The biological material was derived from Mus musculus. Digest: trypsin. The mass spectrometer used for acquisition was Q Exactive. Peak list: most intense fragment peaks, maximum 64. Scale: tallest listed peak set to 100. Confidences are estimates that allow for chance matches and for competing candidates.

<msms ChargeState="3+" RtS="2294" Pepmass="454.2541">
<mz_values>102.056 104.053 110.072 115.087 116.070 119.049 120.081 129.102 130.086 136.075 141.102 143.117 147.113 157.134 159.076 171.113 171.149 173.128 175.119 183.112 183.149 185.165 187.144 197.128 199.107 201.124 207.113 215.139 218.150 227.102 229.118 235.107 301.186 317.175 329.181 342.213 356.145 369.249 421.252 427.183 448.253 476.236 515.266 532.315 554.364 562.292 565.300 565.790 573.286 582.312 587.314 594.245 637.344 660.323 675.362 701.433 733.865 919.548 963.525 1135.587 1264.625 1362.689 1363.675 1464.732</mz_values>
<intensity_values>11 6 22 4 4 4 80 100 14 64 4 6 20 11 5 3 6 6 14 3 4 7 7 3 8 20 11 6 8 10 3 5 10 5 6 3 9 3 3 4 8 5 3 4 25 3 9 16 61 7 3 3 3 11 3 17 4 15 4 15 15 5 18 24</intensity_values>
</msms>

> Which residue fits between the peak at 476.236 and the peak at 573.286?
With a residue mass of 97.053, proline (P) matches the gap of 97.050.

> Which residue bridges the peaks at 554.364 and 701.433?
They sit 147.069 apart, and that matches phenylalanine (F) (residue mass 147.068).

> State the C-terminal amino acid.
Lysine, symbol K.

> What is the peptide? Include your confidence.
GGVKIVFSPEEAK
Match probability: 99%

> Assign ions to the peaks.
E immonium (102.056), F immonium (120.081), y1-H2O (129.102), y1-NH3 (130.086), y1 (147.113), y2-NH3 (201.124), y2 (218.150), y3-H2O (329.181), b4 (342.213), internal-PEE (356.145), internal-PEEA (427.183), precursor-H2O 3+ (448.253), y4 (476.236), b6 (554.364), y5 (573.286), y6 (660.323), b7 (701.433)

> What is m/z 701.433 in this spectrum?
The peak at m/z 701.433 belongs to b7, i.e. the first 7 residues (GGVKIVF), charge 1+.

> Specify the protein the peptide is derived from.
Succinate--CoA ligase [ADP-forming] subunit beta, mitochondrial (Sucla2, Q9Z2I9), residues 117 to 129.

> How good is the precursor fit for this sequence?
The computed m/z is 454.2539; the error is therefore +0.5 ppm.

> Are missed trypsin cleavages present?
1 left uncut: after K4.